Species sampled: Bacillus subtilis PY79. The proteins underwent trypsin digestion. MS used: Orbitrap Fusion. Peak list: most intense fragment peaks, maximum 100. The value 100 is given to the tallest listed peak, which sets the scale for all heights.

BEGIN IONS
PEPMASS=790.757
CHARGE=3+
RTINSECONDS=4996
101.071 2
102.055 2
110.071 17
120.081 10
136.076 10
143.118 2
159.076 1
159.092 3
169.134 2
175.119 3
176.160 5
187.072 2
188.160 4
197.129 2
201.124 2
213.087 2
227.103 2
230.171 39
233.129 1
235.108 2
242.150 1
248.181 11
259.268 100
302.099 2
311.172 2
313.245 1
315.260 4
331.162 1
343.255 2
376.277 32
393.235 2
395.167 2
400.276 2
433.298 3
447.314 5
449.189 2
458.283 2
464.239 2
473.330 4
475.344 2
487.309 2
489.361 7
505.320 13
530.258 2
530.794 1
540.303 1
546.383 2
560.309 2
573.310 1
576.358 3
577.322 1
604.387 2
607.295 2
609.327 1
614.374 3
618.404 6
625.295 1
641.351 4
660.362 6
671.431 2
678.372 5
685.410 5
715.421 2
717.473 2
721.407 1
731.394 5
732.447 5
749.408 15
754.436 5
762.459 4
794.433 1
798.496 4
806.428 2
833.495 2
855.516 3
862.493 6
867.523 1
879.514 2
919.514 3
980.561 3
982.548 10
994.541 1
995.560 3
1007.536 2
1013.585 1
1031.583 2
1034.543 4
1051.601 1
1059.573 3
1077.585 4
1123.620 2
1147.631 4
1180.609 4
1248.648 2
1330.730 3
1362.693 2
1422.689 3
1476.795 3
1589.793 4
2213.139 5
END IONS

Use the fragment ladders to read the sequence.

Converting the precursor at m/z 790.757 (3+) to neutral mass gives 2369.249 Da.

In the y series, reading runs from the C-terminus and begins at water plus a proton (19.018):
y1 376.277: +357.259 = K(+229.16)
y2 505.320: +129.043 = E
y3 618.404: +113.084 = L/I
y4 732.447: +114.043 = N
y5 879.514: +147.067 = F
y6 994.541: +115.027 = D
y? 1180.609: +186.068 = a gap that could be W, or A + D, or E + G
Beyond the last y ion, up to the whole peptide (MH+): 1189.65 = a stretch of undetermined residues

b series (read from the N-terminus; start 1.007, a proton):
b2 464.239: +463.232 = a gap that could be M(+15.99) + S, after taking off the terminal +229.16
b3 577.322: +113.083 = L/I
b4 678.372: +101.050 = T
b5 749.408: +71.036 = A
b6 862.493: +113.085 = L/I
b7 919.514: +57.021 = G
b9 1077.585: +158.071 = a gap that could be A + S, or G + T

Given the precursor mass, the b ion at 1077.585 and the y ion at 1180.609 break bonds that are 113.07 apart: L/I

Together the steps give {463.232}LTALG{158.071}L{186.068}DFNLEK(tmt), with each open stretch written as its mass. Leu and Ile weigh the same, so both are written L.

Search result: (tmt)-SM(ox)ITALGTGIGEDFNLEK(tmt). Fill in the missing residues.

463.232: (tmt)-SM(ox), 463.230 by calculation
158.071: TG, 158.069 by calculation
186.068: GE, 186.064 by calculation
Peptide mass: 2369.255 Da (calculated).

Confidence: 0.99
Marked peaks: 230.171: cleaved tag, 376.277: y1, 749.408: b5, 505.320: y2, 120.081: F immonium, 862.493: b6, 660.362: b4-H2O, 618.404: y3, 732.447: y4, 685.410: b5-CH4SO, 678.372: b4, 731.394: b5-H2O, 1077.585: b9, 1180.609: y8, 798.496: b6-CH4SO, 919.514: b7, 614.374: b4-CH4SO, 1059.573: b9-H2O, 855.516: b7-CH4SO, 715.421: y4-NH3, 487.309: y2-H2O, 879.514: y5, 102.055: E immonium, 464.239: b2, 302.099: internal GED, 242.150: internal ALG, 994.541: y6, 1013.585: b9-CH4SO, 577.322: b3